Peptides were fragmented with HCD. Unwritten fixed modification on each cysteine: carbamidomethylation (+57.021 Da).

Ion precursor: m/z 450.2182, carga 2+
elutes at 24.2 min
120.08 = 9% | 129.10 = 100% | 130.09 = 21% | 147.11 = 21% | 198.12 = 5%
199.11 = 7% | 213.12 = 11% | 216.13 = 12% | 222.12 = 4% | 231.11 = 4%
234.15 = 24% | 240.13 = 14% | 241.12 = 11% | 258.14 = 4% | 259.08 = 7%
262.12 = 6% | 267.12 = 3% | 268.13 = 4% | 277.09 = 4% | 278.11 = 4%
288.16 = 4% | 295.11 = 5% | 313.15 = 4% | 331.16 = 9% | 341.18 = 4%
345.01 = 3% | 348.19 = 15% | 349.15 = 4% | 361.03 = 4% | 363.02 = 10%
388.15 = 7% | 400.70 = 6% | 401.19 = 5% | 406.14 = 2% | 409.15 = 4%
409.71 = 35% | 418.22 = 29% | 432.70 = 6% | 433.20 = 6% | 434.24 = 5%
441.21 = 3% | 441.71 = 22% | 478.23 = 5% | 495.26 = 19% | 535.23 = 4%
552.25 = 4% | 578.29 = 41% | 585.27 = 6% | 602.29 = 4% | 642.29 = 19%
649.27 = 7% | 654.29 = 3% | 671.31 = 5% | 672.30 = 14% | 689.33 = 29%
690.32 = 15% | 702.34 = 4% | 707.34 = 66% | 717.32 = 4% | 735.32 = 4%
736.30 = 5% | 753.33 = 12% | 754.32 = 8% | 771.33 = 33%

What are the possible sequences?
#1 KEM[Oxidation]FNSK [very strong]

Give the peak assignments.
120.08 = immonium F, 129.10 = y1-H2O, 130.09 = y1-NH3, 147.11 = y1, 216.13 = y2-H2O, 234.15 = y2, 240.13 = b2-H2O, 241.12 = b2-NH3, 258.14 = b2, 331.16 = y3-NH3, 341.18 = b3-CH4SO, 348.19 = y3, 349.15 = internal FNS, 388.15 = b3-NH3, 409.15 = internal M[Oxidation]FN, 418.22 = p-CH4SO++, 441.21 = p-H2O++, 441.71 = p-NH3++, 478.23 = y4-NH3, 495.26 = y4, 535.23 = b4-NH3, 552.25 = b4, 578.29 = y5-CH4SO, 602.29 = b5-CH4SO, 642.29 = y5, 649.27 = b5-NH3, 689.33 = b6-CH4SO, 707.34 = y6-CH4SO, 735.32 = b6-H2O, 736.30 = b6-NH3, 753.33 = b6, 771.33 = y6